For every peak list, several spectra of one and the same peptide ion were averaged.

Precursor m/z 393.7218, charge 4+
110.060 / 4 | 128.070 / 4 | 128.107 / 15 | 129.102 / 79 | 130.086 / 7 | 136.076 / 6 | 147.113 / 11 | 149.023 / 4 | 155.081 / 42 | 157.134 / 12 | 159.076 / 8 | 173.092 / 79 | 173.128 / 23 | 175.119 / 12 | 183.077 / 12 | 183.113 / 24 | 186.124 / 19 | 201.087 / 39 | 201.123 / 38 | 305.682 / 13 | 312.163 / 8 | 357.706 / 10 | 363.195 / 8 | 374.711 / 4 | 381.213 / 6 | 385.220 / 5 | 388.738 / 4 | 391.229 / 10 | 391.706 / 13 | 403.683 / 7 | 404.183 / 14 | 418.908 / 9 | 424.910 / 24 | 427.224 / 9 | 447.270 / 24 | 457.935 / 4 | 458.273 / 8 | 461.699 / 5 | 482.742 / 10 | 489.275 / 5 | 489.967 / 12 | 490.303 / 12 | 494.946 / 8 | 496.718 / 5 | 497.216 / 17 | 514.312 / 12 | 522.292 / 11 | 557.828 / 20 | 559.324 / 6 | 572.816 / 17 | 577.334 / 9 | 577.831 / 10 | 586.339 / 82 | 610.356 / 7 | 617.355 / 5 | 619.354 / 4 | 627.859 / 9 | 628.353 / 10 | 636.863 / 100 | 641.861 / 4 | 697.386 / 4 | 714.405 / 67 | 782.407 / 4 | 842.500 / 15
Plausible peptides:
1) AEVTGSGKKPWRQK (99%)
Formula: C69H114N22O20; Explained intensity: 67%; Cleavages seen: 9 of 13; Taxon: Escherichia coli; Stretches of unproven order: A1-E2, G7-K8, W11-Q13
Labelled peaks: 147.113 (y1) | 617.355 (y4) | 714.405 (y5) | 357.706 (y5^2+) | 842.500 (y6) | 514.312 (y8^2+) | 557.828 (y9^2+) | 586.339 (y10^2+) | 391.229 (y10^3+) | 636.863 (y11^2+) | 424.910 (y11^3+) | 457.935 (y12^3+) | 201.087 (b2) | 129.102 (y1-18) | 130.086 (y1-17) | 697.386 (y5-17) | 577.334 (y10-18^2+) | 577.831 (y10-17^2+) | 627.859 (y11-18^2+) | 628.353 (y11-17^2+) | 183.077 (b2-18) | 173.092 (a2) | 159.076 (internal-TG) | 173.128 (internal-VT-28) | 183.113 (internal-VT-18) | 186.124 (internal-GK) | 201.123 (internal-VT)

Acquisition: Sample species: Escherichia coli. Fragmentation = HCD.